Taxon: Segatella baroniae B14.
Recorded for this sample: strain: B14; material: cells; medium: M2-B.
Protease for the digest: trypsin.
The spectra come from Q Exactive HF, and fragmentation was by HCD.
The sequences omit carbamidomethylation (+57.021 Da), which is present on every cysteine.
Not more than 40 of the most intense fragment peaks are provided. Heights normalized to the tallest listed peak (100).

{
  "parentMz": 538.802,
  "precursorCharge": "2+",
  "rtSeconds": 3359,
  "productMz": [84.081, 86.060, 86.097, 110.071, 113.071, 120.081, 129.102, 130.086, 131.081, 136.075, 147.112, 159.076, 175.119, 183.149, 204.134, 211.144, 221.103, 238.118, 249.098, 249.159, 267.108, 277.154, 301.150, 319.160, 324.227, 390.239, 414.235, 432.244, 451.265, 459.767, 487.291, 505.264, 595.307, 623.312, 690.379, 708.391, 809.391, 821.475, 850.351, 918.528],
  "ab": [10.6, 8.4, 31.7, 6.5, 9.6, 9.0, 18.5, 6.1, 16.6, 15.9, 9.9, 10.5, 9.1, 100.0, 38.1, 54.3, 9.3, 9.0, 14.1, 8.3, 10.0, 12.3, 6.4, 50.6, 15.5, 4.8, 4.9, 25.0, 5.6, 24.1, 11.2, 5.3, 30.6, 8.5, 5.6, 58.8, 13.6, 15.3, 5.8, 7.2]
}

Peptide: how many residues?
The peptide has 10 residues.

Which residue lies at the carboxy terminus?
Lysine (K).

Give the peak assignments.
imm. K-NH3 (84.081), imm. L/I (86.097), y1-H2O (129.102), y1-NH3 (130.086), a2 (131.081), imm. Y (136.075), y1 (147.112), b2 (159.076), int(PI-CO) (183.149), y2 (204.134), int(PI) (211.144), b3-H2O (238.118), int(IY-CO) (249.159), int(IY) (277.154), y3-H2O (301.150), y3 (319.160), int(PII) (324.227), int(IIY) (390.239), y4-H2O (414.235), y4 (432.244), y8²⁺ (459.767), int(PIIY) (487.291), int(IYIN[Deamidated]) (505.264), y5 (595.307), y6 (708.391), y7 (821.475), y8 (918.528)

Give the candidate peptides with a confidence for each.
GTPIIYIN[Deamidated]GK
Reliability: almost certain, 99%

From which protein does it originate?
Outer membrane protein beta-barrel domain-containing protein (PBR_0800, D8E0H5), residues 159 to 168.

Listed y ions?
y1, y2, y3, y4, y5, y6, y7 and y8.

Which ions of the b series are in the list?
b2.